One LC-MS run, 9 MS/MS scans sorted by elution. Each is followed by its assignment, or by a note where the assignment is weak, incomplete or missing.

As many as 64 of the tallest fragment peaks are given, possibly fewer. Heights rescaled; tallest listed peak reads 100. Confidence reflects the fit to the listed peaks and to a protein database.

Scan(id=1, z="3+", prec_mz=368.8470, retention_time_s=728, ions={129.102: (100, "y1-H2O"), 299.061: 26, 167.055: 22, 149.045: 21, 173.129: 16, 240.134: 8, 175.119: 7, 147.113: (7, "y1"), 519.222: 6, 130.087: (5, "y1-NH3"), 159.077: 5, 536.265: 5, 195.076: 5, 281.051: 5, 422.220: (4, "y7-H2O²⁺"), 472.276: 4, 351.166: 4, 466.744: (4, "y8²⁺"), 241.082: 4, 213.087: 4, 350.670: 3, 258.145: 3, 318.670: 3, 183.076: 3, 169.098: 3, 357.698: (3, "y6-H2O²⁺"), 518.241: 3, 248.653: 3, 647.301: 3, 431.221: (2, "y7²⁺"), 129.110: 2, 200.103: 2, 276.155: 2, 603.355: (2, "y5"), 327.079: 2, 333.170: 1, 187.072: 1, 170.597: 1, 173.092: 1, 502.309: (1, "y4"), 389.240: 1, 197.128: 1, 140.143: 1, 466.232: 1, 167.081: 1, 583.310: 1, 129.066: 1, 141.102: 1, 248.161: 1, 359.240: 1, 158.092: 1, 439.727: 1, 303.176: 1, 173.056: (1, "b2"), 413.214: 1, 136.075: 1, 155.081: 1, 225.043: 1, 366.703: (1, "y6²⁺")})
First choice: GDAEETAQRK (confidence 90%)
Mods: none
Bonds covered: 6 of 9
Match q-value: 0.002
Neutral mass: 1103.519 Da

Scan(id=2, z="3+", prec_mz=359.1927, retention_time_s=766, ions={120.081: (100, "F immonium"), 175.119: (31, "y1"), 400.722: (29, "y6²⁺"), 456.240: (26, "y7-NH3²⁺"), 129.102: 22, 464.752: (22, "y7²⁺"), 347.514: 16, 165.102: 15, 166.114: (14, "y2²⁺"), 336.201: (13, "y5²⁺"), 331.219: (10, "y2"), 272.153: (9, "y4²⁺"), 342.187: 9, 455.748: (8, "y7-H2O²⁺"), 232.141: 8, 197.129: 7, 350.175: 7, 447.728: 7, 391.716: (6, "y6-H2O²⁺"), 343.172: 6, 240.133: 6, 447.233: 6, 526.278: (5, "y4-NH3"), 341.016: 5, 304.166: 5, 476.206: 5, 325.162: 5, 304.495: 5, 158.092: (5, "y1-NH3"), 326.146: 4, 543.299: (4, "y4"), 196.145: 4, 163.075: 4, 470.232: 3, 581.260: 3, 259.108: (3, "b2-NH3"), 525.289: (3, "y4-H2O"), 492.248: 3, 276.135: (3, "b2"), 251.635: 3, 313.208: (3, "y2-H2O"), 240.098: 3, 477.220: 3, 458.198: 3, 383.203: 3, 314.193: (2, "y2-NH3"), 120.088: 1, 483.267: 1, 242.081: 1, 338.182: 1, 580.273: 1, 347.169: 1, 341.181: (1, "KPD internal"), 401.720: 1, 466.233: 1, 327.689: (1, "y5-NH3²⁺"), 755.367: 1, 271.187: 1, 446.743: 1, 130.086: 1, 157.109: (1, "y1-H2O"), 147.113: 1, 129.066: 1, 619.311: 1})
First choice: FQEKPDRR (confidence 99%)
Mods: none
Bonds covered: 6 of 7
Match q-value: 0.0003
Neutral mass: 1074.556 Da

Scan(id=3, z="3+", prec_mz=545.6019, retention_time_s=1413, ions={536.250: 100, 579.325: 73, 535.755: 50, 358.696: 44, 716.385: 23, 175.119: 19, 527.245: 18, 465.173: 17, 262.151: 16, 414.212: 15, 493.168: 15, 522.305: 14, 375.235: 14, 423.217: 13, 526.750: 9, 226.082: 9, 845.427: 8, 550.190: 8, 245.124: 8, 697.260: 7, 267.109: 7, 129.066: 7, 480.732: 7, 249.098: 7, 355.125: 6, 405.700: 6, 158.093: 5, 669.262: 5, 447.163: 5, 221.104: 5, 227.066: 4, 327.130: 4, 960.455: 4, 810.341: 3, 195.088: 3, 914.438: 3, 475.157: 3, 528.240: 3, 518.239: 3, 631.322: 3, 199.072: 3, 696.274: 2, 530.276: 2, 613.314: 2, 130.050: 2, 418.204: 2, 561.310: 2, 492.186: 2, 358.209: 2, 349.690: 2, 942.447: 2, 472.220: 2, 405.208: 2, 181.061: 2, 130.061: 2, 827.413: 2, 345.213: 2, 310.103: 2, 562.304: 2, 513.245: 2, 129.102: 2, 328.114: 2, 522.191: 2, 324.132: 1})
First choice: none found
Neutral mass: 1633.784 Da

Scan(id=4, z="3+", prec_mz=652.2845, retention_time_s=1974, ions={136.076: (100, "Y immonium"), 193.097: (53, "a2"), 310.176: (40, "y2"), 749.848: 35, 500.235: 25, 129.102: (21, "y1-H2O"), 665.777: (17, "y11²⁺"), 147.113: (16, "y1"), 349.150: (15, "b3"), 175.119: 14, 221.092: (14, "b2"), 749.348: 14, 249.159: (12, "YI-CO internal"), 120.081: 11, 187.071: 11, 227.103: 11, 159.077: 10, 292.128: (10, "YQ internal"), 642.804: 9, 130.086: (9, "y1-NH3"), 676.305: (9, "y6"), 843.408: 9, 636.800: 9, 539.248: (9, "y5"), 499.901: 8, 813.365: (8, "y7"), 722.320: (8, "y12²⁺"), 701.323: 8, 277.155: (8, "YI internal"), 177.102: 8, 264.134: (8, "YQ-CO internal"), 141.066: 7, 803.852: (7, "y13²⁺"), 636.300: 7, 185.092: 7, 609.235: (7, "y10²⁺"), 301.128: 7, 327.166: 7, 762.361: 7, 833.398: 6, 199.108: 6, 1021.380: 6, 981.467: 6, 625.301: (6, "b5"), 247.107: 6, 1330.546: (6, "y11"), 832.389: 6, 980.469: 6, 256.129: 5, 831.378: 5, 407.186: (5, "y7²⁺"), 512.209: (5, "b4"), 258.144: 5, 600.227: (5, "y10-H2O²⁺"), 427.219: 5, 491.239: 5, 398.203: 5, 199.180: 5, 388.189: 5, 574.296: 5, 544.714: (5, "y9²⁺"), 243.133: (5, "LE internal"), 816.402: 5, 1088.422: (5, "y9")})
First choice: GYQYILEC(+57.02)DHHGGDYK (confidence 99%)
Mods: carbamidomethylation on C8
Bonds covered: 11 of 15
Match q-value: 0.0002
Neutral mass: 1953.832 Da

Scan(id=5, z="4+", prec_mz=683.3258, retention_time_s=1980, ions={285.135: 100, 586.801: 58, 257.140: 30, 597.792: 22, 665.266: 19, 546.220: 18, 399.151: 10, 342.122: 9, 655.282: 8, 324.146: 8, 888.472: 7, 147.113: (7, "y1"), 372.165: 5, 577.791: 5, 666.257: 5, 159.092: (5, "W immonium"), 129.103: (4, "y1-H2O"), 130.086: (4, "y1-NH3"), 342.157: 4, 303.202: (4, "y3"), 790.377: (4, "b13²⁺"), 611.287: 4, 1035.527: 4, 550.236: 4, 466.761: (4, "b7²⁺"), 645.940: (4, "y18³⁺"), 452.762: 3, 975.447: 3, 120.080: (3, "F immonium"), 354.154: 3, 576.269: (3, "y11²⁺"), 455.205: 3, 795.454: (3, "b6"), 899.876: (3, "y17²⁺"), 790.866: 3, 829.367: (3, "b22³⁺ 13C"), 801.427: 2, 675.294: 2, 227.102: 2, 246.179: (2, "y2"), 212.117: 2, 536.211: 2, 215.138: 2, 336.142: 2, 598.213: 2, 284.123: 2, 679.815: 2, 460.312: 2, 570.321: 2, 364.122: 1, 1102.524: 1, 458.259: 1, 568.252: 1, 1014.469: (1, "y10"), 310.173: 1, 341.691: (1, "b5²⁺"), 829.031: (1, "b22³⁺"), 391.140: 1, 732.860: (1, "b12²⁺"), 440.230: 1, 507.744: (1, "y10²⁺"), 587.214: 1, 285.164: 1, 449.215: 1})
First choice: LRQFHLHWGSSDDHGSEHSVDGVK (confidence 90%)
Mods: none
Bonds covered: 9 of 23
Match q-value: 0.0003
Neutral mass: 2729.274 Da

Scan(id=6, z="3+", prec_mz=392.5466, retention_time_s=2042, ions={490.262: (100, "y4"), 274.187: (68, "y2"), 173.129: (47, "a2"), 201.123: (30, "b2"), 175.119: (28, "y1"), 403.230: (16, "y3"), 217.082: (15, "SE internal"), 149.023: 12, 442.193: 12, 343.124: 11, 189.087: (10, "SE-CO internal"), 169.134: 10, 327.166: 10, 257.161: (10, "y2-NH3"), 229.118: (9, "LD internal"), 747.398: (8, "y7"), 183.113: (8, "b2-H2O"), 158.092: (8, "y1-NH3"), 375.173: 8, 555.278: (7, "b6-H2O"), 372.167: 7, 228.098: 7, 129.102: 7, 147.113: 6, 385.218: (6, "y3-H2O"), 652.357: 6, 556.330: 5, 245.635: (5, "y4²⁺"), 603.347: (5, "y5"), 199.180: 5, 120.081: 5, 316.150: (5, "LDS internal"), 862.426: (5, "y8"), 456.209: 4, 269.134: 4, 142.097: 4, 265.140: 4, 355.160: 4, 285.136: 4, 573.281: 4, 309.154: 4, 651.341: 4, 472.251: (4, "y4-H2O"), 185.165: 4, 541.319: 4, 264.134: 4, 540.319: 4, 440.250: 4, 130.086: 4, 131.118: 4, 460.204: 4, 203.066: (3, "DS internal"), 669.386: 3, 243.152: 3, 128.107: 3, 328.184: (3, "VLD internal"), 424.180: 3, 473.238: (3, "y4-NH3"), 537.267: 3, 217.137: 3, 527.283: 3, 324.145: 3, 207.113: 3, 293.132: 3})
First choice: TVLDSGISEVR (confidence 99%)
Mods: none
Bonds covered: 8 of 10
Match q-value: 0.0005
Neutral mass: 1174.618 Da

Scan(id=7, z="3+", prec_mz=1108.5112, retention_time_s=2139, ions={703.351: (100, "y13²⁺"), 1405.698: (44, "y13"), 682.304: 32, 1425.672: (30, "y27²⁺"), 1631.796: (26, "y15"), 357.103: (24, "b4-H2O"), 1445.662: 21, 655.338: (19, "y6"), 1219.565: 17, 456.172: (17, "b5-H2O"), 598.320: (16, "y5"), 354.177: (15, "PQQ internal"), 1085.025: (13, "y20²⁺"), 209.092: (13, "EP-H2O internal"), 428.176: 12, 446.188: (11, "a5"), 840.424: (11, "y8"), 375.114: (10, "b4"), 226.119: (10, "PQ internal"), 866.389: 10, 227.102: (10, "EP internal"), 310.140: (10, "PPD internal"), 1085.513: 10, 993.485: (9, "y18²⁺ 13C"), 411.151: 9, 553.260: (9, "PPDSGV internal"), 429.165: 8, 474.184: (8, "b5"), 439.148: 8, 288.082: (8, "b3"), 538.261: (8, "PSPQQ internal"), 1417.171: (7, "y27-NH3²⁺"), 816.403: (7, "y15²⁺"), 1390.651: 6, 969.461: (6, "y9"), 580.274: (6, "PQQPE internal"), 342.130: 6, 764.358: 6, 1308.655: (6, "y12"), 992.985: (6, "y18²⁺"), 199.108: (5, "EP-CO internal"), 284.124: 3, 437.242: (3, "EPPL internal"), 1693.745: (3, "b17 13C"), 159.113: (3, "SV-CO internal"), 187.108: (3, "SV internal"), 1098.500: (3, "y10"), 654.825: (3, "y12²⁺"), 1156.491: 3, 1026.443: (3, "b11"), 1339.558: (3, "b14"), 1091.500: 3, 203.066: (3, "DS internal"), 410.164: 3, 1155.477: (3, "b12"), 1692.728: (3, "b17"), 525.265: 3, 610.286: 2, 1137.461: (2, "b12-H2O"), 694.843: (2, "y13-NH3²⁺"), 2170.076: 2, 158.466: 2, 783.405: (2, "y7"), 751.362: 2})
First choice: GDDSVPPDSGVEPSPQQPEPPLEEGQGPPQEK (confidence 90%)
Mods: none
Bonds covered: 15 of 31
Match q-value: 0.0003
Neutral mass: 3322.512 Da

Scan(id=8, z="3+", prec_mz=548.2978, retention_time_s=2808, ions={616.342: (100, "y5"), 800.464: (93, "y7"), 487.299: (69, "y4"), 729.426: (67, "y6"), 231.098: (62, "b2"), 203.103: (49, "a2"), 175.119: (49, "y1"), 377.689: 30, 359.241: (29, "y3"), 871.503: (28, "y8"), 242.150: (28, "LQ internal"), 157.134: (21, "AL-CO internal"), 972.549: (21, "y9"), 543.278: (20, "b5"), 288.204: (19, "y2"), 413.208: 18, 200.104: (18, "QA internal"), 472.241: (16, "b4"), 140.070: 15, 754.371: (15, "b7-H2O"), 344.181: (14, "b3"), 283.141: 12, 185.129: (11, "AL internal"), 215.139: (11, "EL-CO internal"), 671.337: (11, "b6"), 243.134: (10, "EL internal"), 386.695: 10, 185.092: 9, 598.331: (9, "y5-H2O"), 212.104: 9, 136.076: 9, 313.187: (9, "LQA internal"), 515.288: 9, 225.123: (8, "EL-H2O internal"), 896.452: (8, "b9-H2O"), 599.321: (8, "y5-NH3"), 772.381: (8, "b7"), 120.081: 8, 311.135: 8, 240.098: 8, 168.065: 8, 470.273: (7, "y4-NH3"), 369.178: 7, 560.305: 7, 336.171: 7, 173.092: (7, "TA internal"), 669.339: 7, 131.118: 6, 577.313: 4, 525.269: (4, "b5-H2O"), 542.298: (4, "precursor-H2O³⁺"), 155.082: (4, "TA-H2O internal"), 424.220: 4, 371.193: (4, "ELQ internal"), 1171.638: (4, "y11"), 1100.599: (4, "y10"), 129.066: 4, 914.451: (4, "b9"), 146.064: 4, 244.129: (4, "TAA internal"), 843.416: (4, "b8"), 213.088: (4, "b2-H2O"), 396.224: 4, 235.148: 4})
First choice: TELQAQTAALEQAIR (confidence 99%)
Mods: none
Bonds covered: 13 of 14
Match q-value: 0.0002
Neutral mass: 1641.872 Da

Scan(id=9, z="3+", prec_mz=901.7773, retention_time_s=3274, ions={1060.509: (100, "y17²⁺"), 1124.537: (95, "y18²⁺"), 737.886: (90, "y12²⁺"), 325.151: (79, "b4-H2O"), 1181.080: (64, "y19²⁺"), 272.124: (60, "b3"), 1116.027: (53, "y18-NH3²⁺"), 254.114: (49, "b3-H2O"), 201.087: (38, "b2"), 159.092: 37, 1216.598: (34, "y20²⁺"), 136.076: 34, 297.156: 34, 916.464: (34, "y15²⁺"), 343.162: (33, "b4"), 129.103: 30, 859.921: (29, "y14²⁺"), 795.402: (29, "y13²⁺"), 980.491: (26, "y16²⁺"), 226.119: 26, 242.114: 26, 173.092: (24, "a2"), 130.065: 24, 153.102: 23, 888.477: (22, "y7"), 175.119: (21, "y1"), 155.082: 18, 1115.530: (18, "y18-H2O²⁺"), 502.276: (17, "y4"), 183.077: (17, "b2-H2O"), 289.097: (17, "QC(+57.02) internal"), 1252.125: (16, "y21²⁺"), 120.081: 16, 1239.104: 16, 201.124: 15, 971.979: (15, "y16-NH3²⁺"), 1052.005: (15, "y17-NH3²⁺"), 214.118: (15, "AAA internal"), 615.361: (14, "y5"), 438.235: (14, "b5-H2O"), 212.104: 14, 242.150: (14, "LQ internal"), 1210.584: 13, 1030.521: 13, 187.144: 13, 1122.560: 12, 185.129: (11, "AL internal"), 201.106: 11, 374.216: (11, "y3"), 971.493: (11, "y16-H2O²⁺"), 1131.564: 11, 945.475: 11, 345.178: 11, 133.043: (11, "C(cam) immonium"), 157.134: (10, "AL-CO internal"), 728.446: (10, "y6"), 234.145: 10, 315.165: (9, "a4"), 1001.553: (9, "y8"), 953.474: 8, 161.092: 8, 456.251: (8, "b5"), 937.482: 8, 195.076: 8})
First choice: EAAALQC(+57.02)QLEDGREMIC(+57.02)LLQAQR (confidence 99%)
Mods: carbamidomethylation on C7 and carbamidomethylation on C17
Bonds covered: 17 of 22
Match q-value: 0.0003
Neutral mass: 2702.310 Da

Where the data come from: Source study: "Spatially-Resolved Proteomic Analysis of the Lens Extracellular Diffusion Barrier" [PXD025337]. Sample origin: Bos taurus. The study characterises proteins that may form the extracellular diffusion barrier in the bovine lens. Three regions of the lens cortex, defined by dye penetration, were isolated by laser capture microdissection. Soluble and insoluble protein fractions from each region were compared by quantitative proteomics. The sample: material: lens cortex (laser capture microdissected). Peptides were generated by digestion with trypsin. Acquisition details: instrument Q Exactive Plus, fragmentation HCD.